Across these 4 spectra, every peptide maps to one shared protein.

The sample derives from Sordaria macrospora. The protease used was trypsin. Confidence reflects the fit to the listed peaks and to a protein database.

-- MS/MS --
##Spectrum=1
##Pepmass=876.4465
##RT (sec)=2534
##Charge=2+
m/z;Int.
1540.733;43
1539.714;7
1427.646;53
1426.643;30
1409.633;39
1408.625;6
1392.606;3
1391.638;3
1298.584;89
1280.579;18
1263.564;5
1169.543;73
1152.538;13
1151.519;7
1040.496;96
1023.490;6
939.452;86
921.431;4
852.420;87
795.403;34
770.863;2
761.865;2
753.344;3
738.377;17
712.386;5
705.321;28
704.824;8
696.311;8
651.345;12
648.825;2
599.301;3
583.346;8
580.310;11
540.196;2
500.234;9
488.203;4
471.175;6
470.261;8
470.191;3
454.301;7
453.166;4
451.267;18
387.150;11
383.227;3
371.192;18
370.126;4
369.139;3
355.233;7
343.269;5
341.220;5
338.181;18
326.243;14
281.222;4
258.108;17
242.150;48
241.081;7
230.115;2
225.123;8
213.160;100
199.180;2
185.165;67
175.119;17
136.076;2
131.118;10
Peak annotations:
mz,ion
136.076,imm Y
175.119,y_1
185.165,a_2
213.160,b_2
230.115,QE-CO internal
242.150,IQ internal
258.108,QE internal
326.243,b_3
338.181,y_2
355.233,IIQ internal
369.139,QEE-H2O internal
371.192,IQE internal
387.150,QEE internal
451.267,y_3
454.301,b_4
500.234,IQEE internal
580.310,y_4
583.346,b_5
651.345,y_5
704.824,y_13-H2O²⁺
712.386,b_6
738.377,y_6
795.403,y_7
852.420,y_8
939.452,y_9
1040.496,y_10
1169.543,y_11
1280.579,y_12-H2O
1298.584,y_12
1408.625,y_13-H2O
1426.643,y_13
1539.714,y_14
Possible peptides:
1. VIIQEETSGGSAELYR: 0.99

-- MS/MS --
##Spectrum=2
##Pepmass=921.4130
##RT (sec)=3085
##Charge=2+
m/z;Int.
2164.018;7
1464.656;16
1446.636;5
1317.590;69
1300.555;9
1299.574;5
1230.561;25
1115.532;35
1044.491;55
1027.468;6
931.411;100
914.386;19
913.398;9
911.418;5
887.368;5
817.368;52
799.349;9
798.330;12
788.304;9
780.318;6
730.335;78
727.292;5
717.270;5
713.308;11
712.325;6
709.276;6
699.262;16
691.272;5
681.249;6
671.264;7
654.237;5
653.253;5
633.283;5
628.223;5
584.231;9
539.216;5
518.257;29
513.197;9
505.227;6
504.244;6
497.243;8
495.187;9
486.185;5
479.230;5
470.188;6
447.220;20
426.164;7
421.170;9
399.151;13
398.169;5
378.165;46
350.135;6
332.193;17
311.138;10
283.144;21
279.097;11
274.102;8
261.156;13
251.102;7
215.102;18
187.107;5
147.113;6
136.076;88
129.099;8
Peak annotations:
mz,ion
136.076,imm Y
147.113,y_1
187.107,a_2
215.102,b_2
251.102,DY-CO internal
261.156,y_2
274.102,SDA internal
279.097,DY internal
283.144,YF-CO internal
311.138,YF internal
332.193,y_3
350.135,FSD internal
378.165,b_3
398.169,YFS internal
399.151,PDAD internal
421.170,FSDA internal
426.164,DYF internal
447.220,y_4
470.188,PDADA internal
513.197,DYFS internal
518.257,y_5
584.231,PDADAN internal
633.283,y_6
709.276,b_6-H2O
712.325,y_7-H2O
713.308,y_7-NH3
727.292,b_6
730.335,y_7
780.318,b_7-H2O
798.330,b_7
817.368,y_8
911.418,b_8
913.398,y_9-H2O
914.386,y_9-NH3
931.411,y_9
1027.468,y_10-NH3
1044.491,y_10
1115.532,y_11
1230.561,y_12
1299.574,y_13-H2O
1300.555,y_13-NH3
1317.590,y_13
1446.636,y_14-H2O
1464.656,y_14
Possible peptides:
1. VDYFSDAINSPDADANK: 0.99

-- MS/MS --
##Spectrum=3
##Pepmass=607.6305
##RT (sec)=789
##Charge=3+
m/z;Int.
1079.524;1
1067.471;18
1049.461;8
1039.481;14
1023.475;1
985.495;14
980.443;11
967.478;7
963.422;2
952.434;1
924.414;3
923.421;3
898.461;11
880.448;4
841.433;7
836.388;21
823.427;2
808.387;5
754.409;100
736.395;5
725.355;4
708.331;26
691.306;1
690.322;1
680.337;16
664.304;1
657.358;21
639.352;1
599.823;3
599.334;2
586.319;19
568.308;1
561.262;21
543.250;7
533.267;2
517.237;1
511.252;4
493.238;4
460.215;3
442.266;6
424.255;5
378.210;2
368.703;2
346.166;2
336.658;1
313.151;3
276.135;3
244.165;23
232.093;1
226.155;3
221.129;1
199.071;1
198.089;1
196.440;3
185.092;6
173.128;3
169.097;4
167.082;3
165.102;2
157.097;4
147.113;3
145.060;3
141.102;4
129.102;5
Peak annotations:
mz,ion
129.102,y_1-H2O
141.102,PA-CO internal
145.060,SG internal
147.113,y_1
157.097,SP-CO internal
167.082,SP-H2O internal
169.097,PA internal
185.092,SP internal
226.155,y_2-H2O
232.093,SGS internal
244.165,y_2
276.135,FQ internal
313.151,GSPA internal
368.703,y_8-H2O²⁺
424.255,y_4-H2O
442.266,y_4
460.215,b_4
511.252,PAGSPT internal
533.267,a_5
543.250,b_5-H2O
561.262,b_5
568.308,y_6-H2O
586.319,y_6
639.352,y_7-H2O
657.358,y_7
680.337,a_6
691.306,b_6-NH3
708.331,b_6
736.395,y_8-H2O
754.409,y_8
823.427,y_9-H2O
836.388,b_7
880.448,y_10-H2O
898.461,y_10
923.421,b_8
963.422,b_9-NH3
967.478,y_11-H2O
980.443,b_9
985.495,y_11
1039.481,a_10
1049.461,b_10-H2O
1067.471,b_10
Possible peptides:
1. SRESTFQSGSPAGSPTPK: 0.99

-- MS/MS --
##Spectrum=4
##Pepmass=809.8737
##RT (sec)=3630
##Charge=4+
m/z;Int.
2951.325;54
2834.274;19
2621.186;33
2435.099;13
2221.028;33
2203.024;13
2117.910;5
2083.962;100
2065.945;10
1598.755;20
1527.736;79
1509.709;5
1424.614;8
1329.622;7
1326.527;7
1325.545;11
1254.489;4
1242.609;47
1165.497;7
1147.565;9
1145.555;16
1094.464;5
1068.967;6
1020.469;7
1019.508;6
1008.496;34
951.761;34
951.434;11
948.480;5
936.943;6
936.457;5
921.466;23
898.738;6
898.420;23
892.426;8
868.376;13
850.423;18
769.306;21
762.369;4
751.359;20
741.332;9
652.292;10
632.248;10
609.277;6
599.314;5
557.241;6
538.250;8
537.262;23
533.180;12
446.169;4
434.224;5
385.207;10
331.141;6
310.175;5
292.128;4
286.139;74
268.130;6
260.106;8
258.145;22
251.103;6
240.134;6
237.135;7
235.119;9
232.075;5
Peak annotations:
mz,ion
232.075,C(+57.02)A internal
235.119,HP internal
237.135,VH internal
258.145,a_3
260.106,VC(+57.02) internal
268.130,b_3-H2O
286.139,b_3
331.141,VC(+57.02)A internal
385.207,b_4
533.180,C(+57.02)AWD internal
537.262,y_5
557.241,PDC(+57.02)IA internal
652.292,y_6
751.359,y_7
850.423,y_8
921.466,y_9
936.457,y_18²⁺
951.434,y_26³⁺
951.761,y_26³⁺ iso1
1008.496,y_10
1145.555,y_11
1242.609,y_12
1329.622,y_13
1509.709,y_15-H2O
1527.736,y_15
1598.755,y_16
2065.945,y_20-H2O
2083.962,y_20
2203.024,y_21-H2O
2221.028,y_21
2435.099,y_23
2621.186,y_24
2834.274,y_26-H2O
2951.325,y_27
Possible peptides:
1. DGIVC(+57.02)AWDVHPDC(+57.02)IAPTSPHSAVVDTSSSR: 0.99

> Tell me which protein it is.
Uncharacterized protein (SMACR_02324, A0A8S8ZXC0).

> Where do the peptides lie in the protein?
DGIVCAWDVHPDCIAPTSPHSAVVDTSSSR (45-74), SRESTFQSGSPAGSPTPK (369-386), VDYFSDAINSPDADANK (668-684), VIIQEETSGGSAELYR (827-842).

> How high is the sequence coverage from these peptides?
The protein has 1028 residues and they cover 81 of them (8%).